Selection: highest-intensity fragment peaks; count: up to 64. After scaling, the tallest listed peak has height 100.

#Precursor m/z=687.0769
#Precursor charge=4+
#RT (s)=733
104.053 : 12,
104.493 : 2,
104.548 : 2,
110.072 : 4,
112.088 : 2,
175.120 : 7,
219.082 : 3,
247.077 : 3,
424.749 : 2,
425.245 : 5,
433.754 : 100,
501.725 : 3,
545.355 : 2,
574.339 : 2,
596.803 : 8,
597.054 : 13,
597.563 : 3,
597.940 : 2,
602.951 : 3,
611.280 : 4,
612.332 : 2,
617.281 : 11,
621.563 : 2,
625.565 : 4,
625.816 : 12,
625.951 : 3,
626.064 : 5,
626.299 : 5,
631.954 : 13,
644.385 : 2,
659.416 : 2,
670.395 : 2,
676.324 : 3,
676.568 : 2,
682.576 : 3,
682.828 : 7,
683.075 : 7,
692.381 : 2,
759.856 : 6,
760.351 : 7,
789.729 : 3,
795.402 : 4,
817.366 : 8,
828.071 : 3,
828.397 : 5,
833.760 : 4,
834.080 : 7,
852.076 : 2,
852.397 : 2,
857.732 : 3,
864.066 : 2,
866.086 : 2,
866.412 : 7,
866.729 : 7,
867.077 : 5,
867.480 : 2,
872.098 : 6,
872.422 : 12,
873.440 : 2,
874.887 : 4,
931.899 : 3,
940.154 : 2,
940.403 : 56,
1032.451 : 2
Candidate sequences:
- MDDGSNYEGRGTERPVDPSHLTRR - fairly confident, 90%
Mods: none
Elemental formula: C111H177N39O41S
Precursor error: +3.6 ppm
Intensity explained: 61%
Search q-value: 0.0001
Protein match: G5 domain protein (DEACI_0788, A0A8S0VYA3)
Position in protein: 1-24
Taxon: Acididesulfobacillus acetoxydans
Annotated peaks:
- 175.120: y_1
- 545.355: y_4
- 433.754: y_7²⁺
- 795.402: y_21³⁺
- 596.803: y_21⁴⁺
- 625.565: y_22⁴⁺
- 247.077: b_2
- 940.403: b_17²⁺
- 1032.451: b_19²⁺
- 857.732: b_23³⁺
- 424.749: y_7-H2O²⁺
- 425.245: y_7-NH3²⁺
- 219.082: a_2
- 682.576: prec-H2O⁴⁺
- 682.828: prec-NH3⁴⁺
- 104.053: immonium M
- 110.072: immonium H
- 112.088: immonium R-NH3
- 597.054: y_21⁴⁺ isotope
- 625.816: y_22⁴⁺ isotope
- 626.064: y_22⁴⁺ 2nd isotope
- 683.075: prec-NH3⁴⁺ isotope

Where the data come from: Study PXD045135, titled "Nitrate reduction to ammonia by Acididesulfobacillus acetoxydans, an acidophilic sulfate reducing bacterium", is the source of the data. Species of origin: Acididesulfobacillus acetoxydans. The sample: strain: DSM 29876; material: cells; medium: anoxic basal medium with glycerol and yeast extract; time: mid-exponential phase; treatment: sulfate as electron acceptor (20 mM sulfate). The enzyme used for digestion was trypsin. Fragment spectra were generated by HCD and measured on Orbitrap Exploris 480.